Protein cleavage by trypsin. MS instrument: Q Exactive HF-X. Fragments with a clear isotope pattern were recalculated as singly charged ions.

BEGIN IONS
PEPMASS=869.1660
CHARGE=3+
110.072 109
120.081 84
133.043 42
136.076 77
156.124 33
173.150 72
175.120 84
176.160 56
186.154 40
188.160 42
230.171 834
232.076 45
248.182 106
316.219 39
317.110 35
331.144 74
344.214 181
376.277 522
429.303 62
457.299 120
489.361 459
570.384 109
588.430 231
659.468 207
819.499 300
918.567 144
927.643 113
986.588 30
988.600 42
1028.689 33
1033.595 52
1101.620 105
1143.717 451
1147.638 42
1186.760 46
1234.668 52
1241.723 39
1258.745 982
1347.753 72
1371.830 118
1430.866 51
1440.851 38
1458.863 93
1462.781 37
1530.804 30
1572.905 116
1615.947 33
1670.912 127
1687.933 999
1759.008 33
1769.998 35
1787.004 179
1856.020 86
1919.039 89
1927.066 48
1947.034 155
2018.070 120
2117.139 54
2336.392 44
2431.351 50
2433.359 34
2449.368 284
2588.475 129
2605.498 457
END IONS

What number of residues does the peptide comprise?
17 amino acid residues.

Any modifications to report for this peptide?
Yes. To report: a TMT 6/10/11-plex tag on the N-terminus, a TMT 6/10/11-plex tag on K4, carbamidomethylation on C13 and a TMT 6/10/11-plex tag on K17.

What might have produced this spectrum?
(tmt)-NLLK(tmt)TDDLSNDVC(cam)AVLK(tmt)
Confidence: very strong, 99%

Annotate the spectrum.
{"133.04": "C(cam) immonium", "230.17": "tag ion", "232.08": "C(cam)A internal", "316.22": "a1", "317.11": "SND internal", "331.14": "VC(cam)A internal", "344.21": "b1", "376.28": "y1", "429.30": "a2", "457.30": "b2", "489.36": "y2", "570.38": "b3", "588.43": "y3", "659.47": "y4", "819.50": "y5", "918.57": "y6", "927.64": "b4", "1028.69": "b5", "1033.60": "y7", "1143.72": "b6", "1147.64": "y8", "1234.67": "y9", "1241.72": "b7-17", "1258.75": "b7", "1347.75": "y10", "1371.83": "b8", "1430.87": "a9", "1440.85": "b9-18", "1458.86": "b9", "1462.78": "y11", "1572.91": "b10", "1670.91": "b11-17", "1687.93": "b11", "1759.01": "a12", "1787.00": "b12", "1919.04": "a13", "1947.03": "b13", "2018.07": "b14", "2117.14": "b15", "2605.50": "parent"}

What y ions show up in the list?
y1, y2, y3, y4, y5, y6, y7, y8, y9, y10 and y11.

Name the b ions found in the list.
b1, b2, b3, b4, b5, b6, b7, b8, b9, b10, b11, b12, b13, b14 and b15.

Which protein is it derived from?
Serine/threonine-protein kinase N2 (PKN2, Q16513), residues 382 to 398.